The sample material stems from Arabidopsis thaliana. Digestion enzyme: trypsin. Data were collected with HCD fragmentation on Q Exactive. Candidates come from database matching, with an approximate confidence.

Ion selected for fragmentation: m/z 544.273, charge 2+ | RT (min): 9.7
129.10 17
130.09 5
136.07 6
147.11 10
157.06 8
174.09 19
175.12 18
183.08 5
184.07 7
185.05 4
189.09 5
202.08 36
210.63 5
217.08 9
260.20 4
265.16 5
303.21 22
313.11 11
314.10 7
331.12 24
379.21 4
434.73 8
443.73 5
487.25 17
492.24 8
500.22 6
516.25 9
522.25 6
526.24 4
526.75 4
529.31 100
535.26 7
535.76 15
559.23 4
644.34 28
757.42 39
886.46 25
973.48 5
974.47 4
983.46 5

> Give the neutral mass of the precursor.
In daltons, 1086.531, from (m/z − 1.00728) × 2.

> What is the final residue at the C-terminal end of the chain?
Arginine [R].

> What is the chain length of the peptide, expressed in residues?
A total of 9 residues.

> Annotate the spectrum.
{"y1": 175.12, "y2": 303.21, "y4": 529.31, "y4 2+": 265.16, "y5": 644.34, "y6": 757.42, "y6 2+": 379.21, "y7": 886.46, "y7 2+": 443.73, "y8": 973.48, "y8 2+": 487.25, "b2": 202.08, "b3": 331.12, "b5": 559.23, "y7-H2O 2+": 434.73, "b2-H2O": 184.07, "b2-NH3": 185.05, "b3-H2O": 313.11, "b3-NH3": 314.10, "a2": 174.09, "precursor-NH3 2+": 535.76, "int(SE-CO)": 189.09, "int(SE)": 217.08}

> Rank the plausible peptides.
- NSELDPEKR, 0.99

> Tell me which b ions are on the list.
b2, b3 and b5.

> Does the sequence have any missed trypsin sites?
The count is 1, after K8.

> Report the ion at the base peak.
m/z 529.31 is labelled y4, which refers to the last 4 residues (PEKR), charge 1+.

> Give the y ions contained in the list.
y1, y2, y4, y5, y6, y7 and y8.